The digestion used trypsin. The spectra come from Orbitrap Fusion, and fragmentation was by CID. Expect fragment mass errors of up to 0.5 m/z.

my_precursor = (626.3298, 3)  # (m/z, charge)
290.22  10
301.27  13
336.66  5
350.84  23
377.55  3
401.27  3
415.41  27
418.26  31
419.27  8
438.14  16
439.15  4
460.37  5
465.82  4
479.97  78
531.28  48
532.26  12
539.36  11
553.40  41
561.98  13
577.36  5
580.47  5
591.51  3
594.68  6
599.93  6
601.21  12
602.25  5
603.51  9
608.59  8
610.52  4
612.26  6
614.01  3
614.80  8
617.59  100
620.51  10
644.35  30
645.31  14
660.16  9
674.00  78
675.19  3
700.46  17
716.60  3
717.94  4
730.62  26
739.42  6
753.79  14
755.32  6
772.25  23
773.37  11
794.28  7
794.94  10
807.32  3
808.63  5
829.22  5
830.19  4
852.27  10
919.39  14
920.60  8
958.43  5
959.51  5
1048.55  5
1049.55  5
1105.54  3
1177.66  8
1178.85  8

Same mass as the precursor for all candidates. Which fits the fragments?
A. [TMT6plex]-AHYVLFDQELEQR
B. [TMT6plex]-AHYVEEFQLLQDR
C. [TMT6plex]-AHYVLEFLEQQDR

B - [TMT6plex]-AHYVEEFQLLQDR.

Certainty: 0.99
Labelled peaks: 617.59: b8(2+) | 674.00: b9(2+) | 479.97: b6(2+) | 531.28: y4 | 553.40: b7(2+) | 418.26: y3 | 644.35: y5 | 415.41: b5(2+) | 730.62: b10(2+) | 772.25: y6 | 350.84: b4(2+) | 700.46: b4 | 438.14: b2 | 645.31: y5 isotope | 919.39: y7 | 301.27: b1 or b3(2+) | 601.21: b3 | 532.26: y4 isotope | 773.37: y6 isotope | 620.51: p-H2O(3+) | 290.22: y2 | 852.27: b12(2+) | 419.27: y3 isotope | 1177.66: y9 | 958.43: b6 | 460.37: y7(2+) | 1048.55: y8 | 602.25: b3 isotope | 439.15: b2 isotope | 1105.54: b7